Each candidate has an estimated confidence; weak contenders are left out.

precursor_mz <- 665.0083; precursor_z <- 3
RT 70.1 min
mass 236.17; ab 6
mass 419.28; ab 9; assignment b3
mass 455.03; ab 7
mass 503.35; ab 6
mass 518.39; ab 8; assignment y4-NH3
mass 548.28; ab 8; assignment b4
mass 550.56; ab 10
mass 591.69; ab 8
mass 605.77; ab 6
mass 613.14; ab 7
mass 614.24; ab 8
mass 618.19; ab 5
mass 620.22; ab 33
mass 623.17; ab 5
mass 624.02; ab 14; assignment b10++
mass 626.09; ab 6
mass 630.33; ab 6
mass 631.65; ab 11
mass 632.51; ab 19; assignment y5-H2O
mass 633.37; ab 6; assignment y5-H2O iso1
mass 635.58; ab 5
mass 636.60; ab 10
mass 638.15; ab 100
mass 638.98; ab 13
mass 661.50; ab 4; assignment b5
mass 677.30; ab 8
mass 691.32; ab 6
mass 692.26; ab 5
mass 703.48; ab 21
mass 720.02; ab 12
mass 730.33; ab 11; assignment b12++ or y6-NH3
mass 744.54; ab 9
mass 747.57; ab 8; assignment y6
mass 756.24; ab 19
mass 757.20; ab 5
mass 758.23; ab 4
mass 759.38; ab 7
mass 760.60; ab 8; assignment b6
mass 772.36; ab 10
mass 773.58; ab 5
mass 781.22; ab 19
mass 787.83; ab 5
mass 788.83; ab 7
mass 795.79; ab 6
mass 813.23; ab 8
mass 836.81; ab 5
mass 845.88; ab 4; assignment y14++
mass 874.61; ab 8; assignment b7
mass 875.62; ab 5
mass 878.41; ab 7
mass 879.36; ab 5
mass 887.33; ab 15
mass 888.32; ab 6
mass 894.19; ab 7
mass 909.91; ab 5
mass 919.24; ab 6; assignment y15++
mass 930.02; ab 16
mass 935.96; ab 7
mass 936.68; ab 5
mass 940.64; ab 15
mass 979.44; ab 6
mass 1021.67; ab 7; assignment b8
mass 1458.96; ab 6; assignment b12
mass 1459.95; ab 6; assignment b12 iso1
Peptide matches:
1. RFDEIVNFPKPDRGM(+15.99)R - 99%
Precursor error: +1.6 ppm
Share of listed intensity explained: 21%
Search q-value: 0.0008
Neutral mass: 1992.003 Da
Residues the ladder does not order: P9-K10, P11-D12, R13-R16

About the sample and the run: Biological source: Haloferax volcanii. Nickel-chelating Sepharose affinity eluates dialyzed, trypsin digested, C18 desalted; nanoLC on 50 cm C18 column, Orbitrap Velos Pro, data-dependent CID or HCD MS/MS; Proteome Discoverer SEQUEST search. Conditions of this sample: material: cytoplasmic extract, nickel affinity eluate; extract: His6-tag co-affinity isolation, tryptic digest. The digest was prepared with trypsin. Acquisition: CID on LTQ Orbitrap Velos. Fragment tolerance: 0.5 m/z.